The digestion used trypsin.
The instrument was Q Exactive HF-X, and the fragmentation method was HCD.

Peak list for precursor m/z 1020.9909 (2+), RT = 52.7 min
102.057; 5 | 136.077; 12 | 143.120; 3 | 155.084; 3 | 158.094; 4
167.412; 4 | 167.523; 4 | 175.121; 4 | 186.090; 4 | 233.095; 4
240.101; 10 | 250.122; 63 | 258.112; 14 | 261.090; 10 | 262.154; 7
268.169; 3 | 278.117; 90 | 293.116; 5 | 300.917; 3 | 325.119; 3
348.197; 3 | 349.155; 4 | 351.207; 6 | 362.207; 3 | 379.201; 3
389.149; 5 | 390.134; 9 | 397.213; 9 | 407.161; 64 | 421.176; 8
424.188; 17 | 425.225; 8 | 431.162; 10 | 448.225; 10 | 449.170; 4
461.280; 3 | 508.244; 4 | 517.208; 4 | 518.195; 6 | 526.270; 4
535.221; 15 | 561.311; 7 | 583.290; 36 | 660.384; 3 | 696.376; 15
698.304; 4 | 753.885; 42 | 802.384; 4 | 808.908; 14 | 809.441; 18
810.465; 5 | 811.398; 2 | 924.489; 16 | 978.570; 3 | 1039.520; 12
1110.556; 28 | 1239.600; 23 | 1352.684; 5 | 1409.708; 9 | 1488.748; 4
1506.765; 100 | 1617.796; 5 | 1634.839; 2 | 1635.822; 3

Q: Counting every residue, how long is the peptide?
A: Residue count: 18.

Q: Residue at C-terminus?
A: Arginine, i.e. R.

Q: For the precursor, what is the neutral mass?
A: 2039.967 Da, from (m/z − 1.00728) × 2.

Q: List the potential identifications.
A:
- NYEQPGLEADDIIGTYSR - 0.99

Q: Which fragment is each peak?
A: 175.12 = y(1), 262.15 = y(2), 526.27 = y(4), 583.29 = y(5), 696.38 = y(6), 924.49 = y(8), 1039.52 = y(9), 1110.56 = y(10), 1239.60 = y(11), 1352.68 = y(12), 1409.71 = y(13), 1506.77 = y(14), 753.89 = y(14)^2, 278.12 = b(2), 407.16 = b(3), 535.22 = b(4), 802.38 = b(7), 158.09 = y(1)-NH3, 1488.75 = y(14)-H2O, 1617.80 = y(15)-NH3, 808.91 = y(15)-H2O^2, 261.09 = b(2)-NH3, 389.15 = b(3)-H2O, 390.13 = b(3)-NH3, 517.21 = b(4)-H2O, 518.20 = b(4)-NH3, 250.12 = a(2), 155.08 = int. PG, 240.10 = int. EQ-H2O, 258.11 = int. EQ, 268.17 = int. PGL, 293.12 = int. YE, 397.21 = int. PGLE, 421.18 = int. YEQ, 102.06 = immonium E, 136.08 = immonium Y